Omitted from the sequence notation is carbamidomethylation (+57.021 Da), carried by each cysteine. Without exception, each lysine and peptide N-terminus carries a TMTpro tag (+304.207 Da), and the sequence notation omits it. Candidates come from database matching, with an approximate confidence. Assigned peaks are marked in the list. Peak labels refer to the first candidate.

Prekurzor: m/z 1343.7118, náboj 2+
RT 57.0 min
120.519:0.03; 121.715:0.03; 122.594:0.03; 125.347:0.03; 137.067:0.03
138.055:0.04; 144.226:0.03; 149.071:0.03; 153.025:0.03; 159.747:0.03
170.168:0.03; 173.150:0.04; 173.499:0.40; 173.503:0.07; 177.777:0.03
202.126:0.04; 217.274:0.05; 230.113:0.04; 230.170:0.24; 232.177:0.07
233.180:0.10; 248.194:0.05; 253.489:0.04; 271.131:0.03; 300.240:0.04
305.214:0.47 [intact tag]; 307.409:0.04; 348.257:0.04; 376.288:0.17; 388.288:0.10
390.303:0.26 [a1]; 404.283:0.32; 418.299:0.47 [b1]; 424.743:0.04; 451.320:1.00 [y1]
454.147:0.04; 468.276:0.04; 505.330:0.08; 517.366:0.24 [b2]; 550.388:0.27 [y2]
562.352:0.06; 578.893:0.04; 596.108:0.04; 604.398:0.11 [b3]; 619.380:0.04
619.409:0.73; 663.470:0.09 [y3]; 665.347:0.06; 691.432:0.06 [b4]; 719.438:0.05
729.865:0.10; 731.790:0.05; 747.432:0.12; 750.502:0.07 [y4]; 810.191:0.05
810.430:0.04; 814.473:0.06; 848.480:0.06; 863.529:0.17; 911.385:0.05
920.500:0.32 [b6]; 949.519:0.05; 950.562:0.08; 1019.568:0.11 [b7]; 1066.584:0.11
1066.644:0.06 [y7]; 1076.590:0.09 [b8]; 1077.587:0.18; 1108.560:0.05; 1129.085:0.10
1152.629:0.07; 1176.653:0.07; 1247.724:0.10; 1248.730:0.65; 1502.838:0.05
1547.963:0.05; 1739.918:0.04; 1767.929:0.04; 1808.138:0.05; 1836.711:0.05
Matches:
* IVSSNDVGHDEYSTQSLVK (99%)
Intensity explained: 38%; Backbone bonds with an ion: 12 of 18; Protein: Spectrin beta chain (Sptbn1, A6JQC5); Position in protein: 766-784; Neutral mass: 2685.409 Da

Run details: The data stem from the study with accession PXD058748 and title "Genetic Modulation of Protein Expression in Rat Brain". Origin (species): Rattus norvegicus. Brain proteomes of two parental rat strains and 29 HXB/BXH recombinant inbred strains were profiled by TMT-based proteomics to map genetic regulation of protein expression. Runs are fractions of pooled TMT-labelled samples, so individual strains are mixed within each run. The sample: material: whole brain. Proteolytic enzyme: trypsin. Run on Orbitrap Fusion, fragmented with HCD.